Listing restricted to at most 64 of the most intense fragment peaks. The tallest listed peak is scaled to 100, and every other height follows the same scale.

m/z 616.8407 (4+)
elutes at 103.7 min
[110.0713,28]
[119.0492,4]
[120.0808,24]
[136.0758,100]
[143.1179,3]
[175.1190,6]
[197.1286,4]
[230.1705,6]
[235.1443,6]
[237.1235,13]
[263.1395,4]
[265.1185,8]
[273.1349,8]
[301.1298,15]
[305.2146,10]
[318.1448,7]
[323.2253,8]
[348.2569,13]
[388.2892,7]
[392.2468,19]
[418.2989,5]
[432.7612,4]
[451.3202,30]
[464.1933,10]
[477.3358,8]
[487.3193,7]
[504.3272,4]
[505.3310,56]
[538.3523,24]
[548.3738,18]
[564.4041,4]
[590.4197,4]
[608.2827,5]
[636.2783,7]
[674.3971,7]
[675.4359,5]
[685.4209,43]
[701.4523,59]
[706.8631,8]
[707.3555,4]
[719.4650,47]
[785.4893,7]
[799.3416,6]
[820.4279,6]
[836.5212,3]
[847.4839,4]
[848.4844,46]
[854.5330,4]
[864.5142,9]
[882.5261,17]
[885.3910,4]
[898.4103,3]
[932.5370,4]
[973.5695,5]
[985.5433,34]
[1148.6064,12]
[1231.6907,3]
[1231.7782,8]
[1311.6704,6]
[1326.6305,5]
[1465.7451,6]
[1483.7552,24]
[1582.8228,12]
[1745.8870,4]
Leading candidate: (+304.21)-SIITYVATYYHYFSK(+304.21), firm, 99%
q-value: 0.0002
Measured neutral mass: 2463.334 Da
Residues whose order the peaks leave open: I3-T4
What each peak is: y1 451.3202 | y2 538.3523 | y3 685.4209 | y4 848.4844 | y5 985.5433 | y6 1148.6064 | y7 1311.6704 | y8(2+) 706.8631 | y9 1483.7552 | y10 1582.8228 | y11 1745.8870 | b1 392.2468 | b2 505.3310 | b4 719.4650 | b5 882.5261 | y9-H2O 1465.7451 | b2-H2O 487.3193 | b4-H2O 701.4523 | b5-H2O 864.5142 | a2 477.3358 | a3 590.4197 | a5 854.5330 | int(YV-CO) 235.1443 | int(TY-CO) 237.1235 | int(YV) 263.1395 | int(TY) 265.1185 | int(YH-CO) 273.1349 | int(YH) 301.1298 | int(YYH) 464.1933 | immonium H 110.0713 | immonium F 120.0808 | immonium Y 136.0758 | cleaved tag 305.2146

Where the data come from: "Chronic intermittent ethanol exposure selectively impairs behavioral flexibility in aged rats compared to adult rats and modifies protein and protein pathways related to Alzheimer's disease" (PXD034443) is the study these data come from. Organism: Rattus norvegicus. Peptides were generated by digestion with trypsin. Measured on Q Exactive HF.